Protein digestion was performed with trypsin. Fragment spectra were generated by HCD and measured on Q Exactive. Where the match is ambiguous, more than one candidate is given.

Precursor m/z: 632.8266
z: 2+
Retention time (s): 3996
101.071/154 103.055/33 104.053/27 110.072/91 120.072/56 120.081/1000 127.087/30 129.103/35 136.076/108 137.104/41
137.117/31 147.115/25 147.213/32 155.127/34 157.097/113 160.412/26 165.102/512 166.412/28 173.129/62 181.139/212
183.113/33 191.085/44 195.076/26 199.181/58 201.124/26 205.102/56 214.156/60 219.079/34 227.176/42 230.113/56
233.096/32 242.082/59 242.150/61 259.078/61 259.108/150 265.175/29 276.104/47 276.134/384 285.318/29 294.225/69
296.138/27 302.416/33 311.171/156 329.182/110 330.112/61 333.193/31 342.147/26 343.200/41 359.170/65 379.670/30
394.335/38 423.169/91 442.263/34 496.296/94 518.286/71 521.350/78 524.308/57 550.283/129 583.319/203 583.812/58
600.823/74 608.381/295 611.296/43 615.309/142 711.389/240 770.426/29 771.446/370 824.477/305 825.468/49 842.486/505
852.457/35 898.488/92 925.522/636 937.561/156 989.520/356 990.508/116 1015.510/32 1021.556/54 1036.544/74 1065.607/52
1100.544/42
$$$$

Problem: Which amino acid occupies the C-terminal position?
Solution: Residue: arginine (R).

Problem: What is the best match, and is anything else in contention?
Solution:
- FQM(+15.99)AYSNLLR(+6.02) - 0.99

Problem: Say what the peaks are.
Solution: 101.07 -> imm Q, 104.05 -> imm M, 120.08 -> imm F, 136.08 -> imm Y, 181.14 -> y1+, 191.09 -> int M(+15.99)A-CO, 199.18 -> int LL-CO, 219.08 -> int M(+15.99)A, 227.18 -> int LL, 259.11 -> b2-NH3+, 276.13 -> b2+, 294.23 -> y2+, 359.17 -> b3-CH4SO+, 423.17 -> b3+, 521.35 -> y4+, 550.28 -> y9-H2O++, 600.82 -> precursor-CH4SO++, 608.38 -> y5+, 771.45 -> y6+, 824.48 -> y7-H2O+, 842.49 -> y7+, 925.52 -> y8-CH4SO+, 989.52 -> y8+, 1100.54 -> y9-NH3+

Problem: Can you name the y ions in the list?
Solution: y1, y2, y4, y5, y6, y7 and y8.

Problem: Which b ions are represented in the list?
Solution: b2 and b3.

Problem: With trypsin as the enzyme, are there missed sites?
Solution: No, none.

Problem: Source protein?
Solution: Signal recognition particle 14 kDa protein (SRP14, P37108), residues 79 to 88.